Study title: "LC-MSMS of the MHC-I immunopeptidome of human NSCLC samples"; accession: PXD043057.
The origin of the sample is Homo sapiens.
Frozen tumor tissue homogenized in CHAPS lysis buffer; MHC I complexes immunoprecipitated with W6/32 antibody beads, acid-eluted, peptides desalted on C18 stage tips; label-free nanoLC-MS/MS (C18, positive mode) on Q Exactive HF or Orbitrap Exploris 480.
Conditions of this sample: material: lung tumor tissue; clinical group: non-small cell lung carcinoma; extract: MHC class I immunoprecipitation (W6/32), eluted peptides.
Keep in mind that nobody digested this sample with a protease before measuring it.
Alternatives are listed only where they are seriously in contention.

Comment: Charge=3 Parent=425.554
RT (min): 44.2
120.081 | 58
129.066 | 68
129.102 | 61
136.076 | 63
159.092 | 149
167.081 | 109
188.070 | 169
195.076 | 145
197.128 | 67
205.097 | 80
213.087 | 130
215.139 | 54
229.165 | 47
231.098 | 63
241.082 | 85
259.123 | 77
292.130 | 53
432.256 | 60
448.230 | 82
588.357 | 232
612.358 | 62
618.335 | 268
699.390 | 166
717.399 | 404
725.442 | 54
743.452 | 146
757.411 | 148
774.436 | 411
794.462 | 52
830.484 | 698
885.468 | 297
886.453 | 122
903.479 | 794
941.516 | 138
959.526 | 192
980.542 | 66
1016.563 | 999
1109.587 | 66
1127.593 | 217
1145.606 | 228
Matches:
* EELERGIRSW, probability 99%
Modifications: none; Elemental formula: C55H87N17O18; Calculated mass: 1273.6415 Da; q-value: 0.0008; Organism: Homo sapiens; Precursor neutral mass: 1273.640 Da; Order not fixed by the main ion series: G6-I7
Interpreted peaks: 1016.563 = y8 | 903.479 = y7 | 774.436 = y6 | 885.468 = y7-H2O | 618.335 = y5 | 1145.606 = y9 | 1127.593 = y9-H2O | 159.092 = imm(W) | 757.411 = y6-NH3 | 886.453 = y7-NH3 | 241.082 = b2-H2O | 448.230 = y3 | 205.097 = y1 | 231.098 = a2 | 292.130 = y2